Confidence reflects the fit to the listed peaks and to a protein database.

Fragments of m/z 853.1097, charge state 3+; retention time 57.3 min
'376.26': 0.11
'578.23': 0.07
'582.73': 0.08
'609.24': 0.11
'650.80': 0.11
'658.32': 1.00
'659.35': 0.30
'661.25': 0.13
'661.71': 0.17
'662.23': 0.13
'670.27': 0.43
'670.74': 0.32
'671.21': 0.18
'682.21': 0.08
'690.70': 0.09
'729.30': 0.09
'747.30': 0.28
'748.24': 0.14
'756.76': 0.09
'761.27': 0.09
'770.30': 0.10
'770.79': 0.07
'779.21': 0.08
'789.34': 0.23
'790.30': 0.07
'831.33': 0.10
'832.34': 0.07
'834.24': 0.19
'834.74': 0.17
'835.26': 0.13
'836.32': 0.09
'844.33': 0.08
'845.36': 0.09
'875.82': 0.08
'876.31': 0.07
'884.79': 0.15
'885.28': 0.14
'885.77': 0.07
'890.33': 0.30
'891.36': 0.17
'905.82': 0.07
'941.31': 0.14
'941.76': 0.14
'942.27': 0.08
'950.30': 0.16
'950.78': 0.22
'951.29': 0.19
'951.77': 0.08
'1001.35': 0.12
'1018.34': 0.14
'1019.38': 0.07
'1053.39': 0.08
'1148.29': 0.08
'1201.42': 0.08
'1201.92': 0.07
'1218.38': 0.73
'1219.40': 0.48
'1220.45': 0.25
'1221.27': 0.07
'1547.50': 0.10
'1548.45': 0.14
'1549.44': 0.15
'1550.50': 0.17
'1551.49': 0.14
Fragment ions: y1 376.26, y8^2 578.23, y4 658.32, y4 isotope 659.35, y10-18^2 661.25, y10^2 670.27, b5-18 729.30, b5 747.30, b5 isotope 748.24, b13-18^2 761.27, b13^2 770.30, y5 789.34, y5 isotope 790.30, b14^2 834.24, b6 844.33, b15-18^2 875.82, b15^2 884.79, y6 890.33, y6 isotope 891.36, y15^2 905.82, b16-18^2 941.31, b16^2 950.78, y7 1018.34, y7 isotope 1019.38, b10 1218.38, b10 isotope 1219.40
Shortlist: {"[+229.1629]-MVSSLPSTADPSHQTMPANK[+229.1629]": "fairly high, 90%"}
Modifications: a TMT 6/10/11-plex tag on the N-terminus and a TMT 6/10/11-plex tag on K20; Molecular formula: C103[13C]8H183N27[15N]2O35S2; Error: -0.4 ppm; Share of listed intensity explained: 56%; Backbone bonds with an ion: 9 of 19; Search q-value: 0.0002; Observed mass: 2556.307 Da; Order not shown by the fragments: M1-L5, S7-D10, P11-S12, P17-N19

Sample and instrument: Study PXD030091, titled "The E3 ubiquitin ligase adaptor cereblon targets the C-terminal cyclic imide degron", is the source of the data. Species listed for the study: Homo sapiens and Bos taurus. Sample conditions: strain: MM.1S; material: cells. The proteins underwent trypsin digestion. Run on Orbitrap Fusion Lumos, fragmented with CID. The fragment scans are low resolution (about ±0.5 m/z).